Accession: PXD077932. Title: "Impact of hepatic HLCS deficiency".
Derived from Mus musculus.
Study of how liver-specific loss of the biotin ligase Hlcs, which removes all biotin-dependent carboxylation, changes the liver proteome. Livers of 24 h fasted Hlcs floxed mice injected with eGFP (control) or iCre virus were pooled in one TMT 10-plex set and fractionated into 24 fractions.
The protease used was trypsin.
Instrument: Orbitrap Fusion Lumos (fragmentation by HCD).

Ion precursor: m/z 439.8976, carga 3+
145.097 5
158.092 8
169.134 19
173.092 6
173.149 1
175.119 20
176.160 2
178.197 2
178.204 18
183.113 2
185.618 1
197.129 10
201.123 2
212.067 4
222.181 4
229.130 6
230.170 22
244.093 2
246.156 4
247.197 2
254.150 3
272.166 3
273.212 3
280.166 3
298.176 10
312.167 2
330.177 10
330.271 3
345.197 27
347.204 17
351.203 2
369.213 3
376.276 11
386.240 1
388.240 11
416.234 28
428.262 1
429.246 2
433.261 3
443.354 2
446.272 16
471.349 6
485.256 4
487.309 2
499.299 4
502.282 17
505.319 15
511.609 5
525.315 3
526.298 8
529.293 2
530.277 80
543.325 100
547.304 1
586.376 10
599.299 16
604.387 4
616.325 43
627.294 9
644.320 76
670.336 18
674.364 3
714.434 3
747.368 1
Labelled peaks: 543.325 [y5]; 530.277 [b3]; 644.320 [b4]; 616.325 [a4]; 416.234 [b2]; 345.197 [b1]; 230.170 [whole tag]; 175.119 [y1]; 169.134 [int. PV-CO]; 502.282 [a3]; 347.204 [y3]; 446.272 [y4]; 388.240 [a2]; 197.129 [int. PV]; 330.177 [y3-NH3]; 298.176 [int. PVT]; 627.294 [b4-NH3]; 158.092 [y1-NH3]; 526.298 [y5-NH3]; 173.092 [int. TA]; 229.130 [y2-NH3]; 145.097 [int. TA-CO]; 246.156 [y2]; 369.213 [int. PVTA]; 525.315 [y5-H2O]; 280.166 [int. PVT-H2O]; 272.166 [y5 2+]; 674.364 [y6]; 183.113 [int. VT-H2O]; 201.123 [int. VT]; 429.246 [y4-NH3]; 428.262 [y4-H2O]
Rank 1: [+229.1629]-DANNMPVTAR (prob. 99%)
Modified residues: a TMT 6/10/11-plex tag on the N-terminus | Formula: C51[13C]4H93N16[15N]O18S | Theoretical neutral mass: 1316.6710 Da | Mass error: -0.0 ppm | Bonds covered: 9 of 9 | Organism: Mus musculus | Order not shown by the fragments: none